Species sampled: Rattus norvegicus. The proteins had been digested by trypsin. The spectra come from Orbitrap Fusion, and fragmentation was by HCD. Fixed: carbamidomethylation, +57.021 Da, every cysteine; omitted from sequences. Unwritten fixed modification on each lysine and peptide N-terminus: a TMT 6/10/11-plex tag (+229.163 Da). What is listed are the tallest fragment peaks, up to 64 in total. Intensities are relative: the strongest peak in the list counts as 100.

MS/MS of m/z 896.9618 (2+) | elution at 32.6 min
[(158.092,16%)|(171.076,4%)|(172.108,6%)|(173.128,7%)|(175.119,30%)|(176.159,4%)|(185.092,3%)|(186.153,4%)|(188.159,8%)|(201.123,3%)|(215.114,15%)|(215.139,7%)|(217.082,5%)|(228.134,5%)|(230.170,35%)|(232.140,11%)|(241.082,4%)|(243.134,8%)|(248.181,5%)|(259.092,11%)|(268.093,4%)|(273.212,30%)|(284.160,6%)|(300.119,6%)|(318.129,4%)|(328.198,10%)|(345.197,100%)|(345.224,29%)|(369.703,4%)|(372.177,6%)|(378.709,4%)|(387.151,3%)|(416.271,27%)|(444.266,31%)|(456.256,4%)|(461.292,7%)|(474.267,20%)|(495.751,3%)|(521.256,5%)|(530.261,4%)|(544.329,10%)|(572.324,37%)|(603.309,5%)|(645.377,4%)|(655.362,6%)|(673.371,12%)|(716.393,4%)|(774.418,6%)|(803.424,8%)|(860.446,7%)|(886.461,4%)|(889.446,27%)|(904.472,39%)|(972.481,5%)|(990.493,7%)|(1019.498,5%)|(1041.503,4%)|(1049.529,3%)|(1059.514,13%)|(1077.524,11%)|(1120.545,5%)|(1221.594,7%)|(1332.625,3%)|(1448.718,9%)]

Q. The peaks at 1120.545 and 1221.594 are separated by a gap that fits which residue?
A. The gap comes to 101.049. The residue that fits is threonine (T), residue mass 101.048.

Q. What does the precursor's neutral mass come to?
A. 1791.909 Da. Working: subtract the proton mass 1.00728 from the m/z, then multiply by 2.

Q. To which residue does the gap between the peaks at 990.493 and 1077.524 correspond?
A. The residue mass of serine (S) is 87.032, which matches the gap of 87.031.

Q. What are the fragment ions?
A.
y1-17: 158.092
int(SI-28): 173.128
y1: 175.119
int(SI): 201.123
y2-17: 215.114
int(IE-28): 215.139
int(TD): 217.082
int(VQ): 228.134
whole tag: 230.170
y2: 232.140
int(EE-18): 241.082
int(IE): 243.134
int(EE): 259.092
int(TTD-18): 300.119
int(TTD): 318.129
y3-17: 328.198
b1: 345.197
y3: 345.224
int(IEE): 372.177
a2: 416.271
b2: 444.266
y4-18: 456.256
y4: 474.267
a3: 544.329
b3: 572.324
y5: 603.309
a4: 645.377
b4-18: 655.362
b4: 673.371
y6: 716.393
b5: 774.418
y7: 803.424
y8-18: 886.461
b6: 889.446
y8: 904.472
b7-18: 972.481
b7: 990.493
y9: 1019.498
a8: 1049.529
b8-18: 1059.514
b8: 1077.524
y10: 1120.545
y11: 1221.594
y12-17: 1332.625

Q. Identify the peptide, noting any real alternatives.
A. DVQTTDTSIEELGR
Posterior probability: 99%